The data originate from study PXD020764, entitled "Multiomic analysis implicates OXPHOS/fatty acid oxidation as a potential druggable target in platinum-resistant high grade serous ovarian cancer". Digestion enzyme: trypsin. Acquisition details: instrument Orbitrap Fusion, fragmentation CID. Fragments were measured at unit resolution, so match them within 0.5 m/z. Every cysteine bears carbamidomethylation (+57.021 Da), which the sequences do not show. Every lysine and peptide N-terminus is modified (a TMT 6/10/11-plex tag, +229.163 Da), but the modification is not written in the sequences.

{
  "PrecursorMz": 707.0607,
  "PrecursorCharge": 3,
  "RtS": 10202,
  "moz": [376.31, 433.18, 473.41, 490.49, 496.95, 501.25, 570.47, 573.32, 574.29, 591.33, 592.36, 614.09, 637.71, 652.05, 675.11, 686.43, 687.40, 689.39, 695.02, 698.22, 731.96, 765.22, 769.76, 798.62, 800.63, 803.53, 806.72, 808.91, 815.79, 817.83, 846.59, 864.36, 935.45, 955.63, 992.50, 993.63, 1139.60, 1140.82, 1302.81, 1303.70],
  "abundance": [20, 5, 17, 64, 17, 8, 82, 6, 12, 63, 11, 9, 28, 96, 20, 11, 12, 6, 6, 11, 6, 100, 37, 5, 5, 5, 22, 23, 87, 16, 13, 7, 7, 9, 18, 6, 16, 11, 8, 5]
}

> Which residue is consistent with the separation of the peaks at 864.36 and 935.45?
The gap is 71.09, which matches alanine (A), residue mass 71.04.

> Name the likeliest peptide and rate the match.
LNEFMAGFYIITNK (confident)

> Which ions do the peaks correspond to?
y1+ at 376.31, y2+ at 490.49, y3+ at 591.33, b5+ at 864.36, b6+ at 935.45, b7+ at 992.50, b7++ at 496.95, b8+ at 1139.60, b8++ at 570.47, b9+ at 1302.81, b9++ at 652.05, b11++ at 765.22, b12++ at 815.79, y2-NH3+ at 473.41, y3-H2O+ at 573.32, y3-NH3+ at 574.29, y4-H2O+ at 686.43, y4-NH3+ at 687.40, y5-NH3+ at 800.63, b12-H2O++ at 806.72, y3+ M+1 at 592.36, b7+ M+1 at 993.63, b9+ M+1 at 1303.70

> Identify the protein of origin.
Structural maintenance of chromosomes protein 4 (SMC4, Q9NTJ3), residues 1132 to 1145.

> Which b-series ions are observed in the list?
b5, b6, b7, b8, b9, b11 and b12.

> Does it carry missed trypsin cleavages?
Count: 0.

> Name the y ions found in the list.
y1, y2 and y3.